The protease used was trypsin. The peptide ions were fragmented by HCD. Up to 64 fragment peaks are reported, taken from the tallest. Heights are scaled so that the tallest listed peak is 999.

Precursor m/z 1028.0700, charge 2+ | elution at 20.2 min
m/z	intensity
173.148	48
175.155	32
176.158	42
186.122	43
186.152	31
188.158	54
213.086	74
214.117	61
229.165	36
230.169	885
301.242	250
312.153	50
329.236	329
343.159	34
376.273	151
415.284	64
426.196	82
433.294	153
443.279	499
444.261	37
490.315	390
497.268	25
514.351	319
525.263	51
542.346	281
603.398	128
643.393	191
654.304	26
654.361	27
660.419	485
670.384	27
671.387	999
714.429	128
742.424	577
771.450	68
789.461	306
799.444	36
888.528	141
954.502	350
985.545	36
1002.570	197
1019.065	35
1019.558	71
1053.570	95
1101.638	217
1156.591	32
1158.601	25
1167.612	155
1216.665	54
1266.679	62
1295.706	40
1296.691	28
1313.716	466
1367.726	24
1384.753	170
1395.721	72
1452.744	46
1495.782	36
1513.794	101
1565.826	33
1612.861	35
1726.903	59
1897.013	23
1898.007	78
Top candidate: (+229.16)-VNVEAPDVNVEGLGGK(+229.16) [99%]
PTMs: a TMT 6/10/11-plex tag on the N-terminus and a TMT 6/10/11-plex tag on K16
Formula: C84[13C]8H153N21[15N]2O29
Error: -7.7 ppm
Bonds covered: 15 of 15
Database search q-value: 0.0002
Order taken from the database: none
Interpreted peaks: internal-NV-CO = 186.122, internal-PD = 213.086, internal-NV = 214.117, cleaved tag = 230.169, a_1+ = 301.242, internal-PDV = 312.153, b_1+ = 329.236, internal-NVE = 343.159, y_1+ = 376.273, a_2+ = 415.284, internal-PDVN = 426.196, y_2+ = 433.294, b_2+ = 443.279, y_3+ = 490.315, a_3+ = 514.351, internal-PDVNV = 525.263, b_3+ = 542.346, y_4+ = 603.398, y_5-NH3+ = 643.393, internal-PDVNVE = 654.304, b_4-NH3+ = 654.361, y_5+ = 660.419, b_4+ = 671.387, a_5+ = 714.429, b_5+ = 742.424, y_6-H2O+ = 771.450, y_6+ = 789.461, y_7+ = 888.528, b_7+ = 954.502, y_8-NH3+ = 985.545, y_8+ = 1002.570, parent-H2O++ = 1019.065, parent-NH3++ = 1019.558, b_8+ = 1053.570, y_9+ = 1101.638, b_9+ = 1167.612, y_10+ = 1216.665, b_10+ = 1266.679, y_11-H2O+ = 1295.706, y_11-NH3+ = 1296.691, y_11+ = 1313.716, y_12-NH3+ = 1367.726, y_12+ = 1384.753, b_11+ = 1395.721, b_12+ = 1452.744, y_13-H2O+ = 1495.782, y_13+ = 1513.794, b_13+ = 1565.826, y_14+ = 1612.861, y_15+ = 1726.903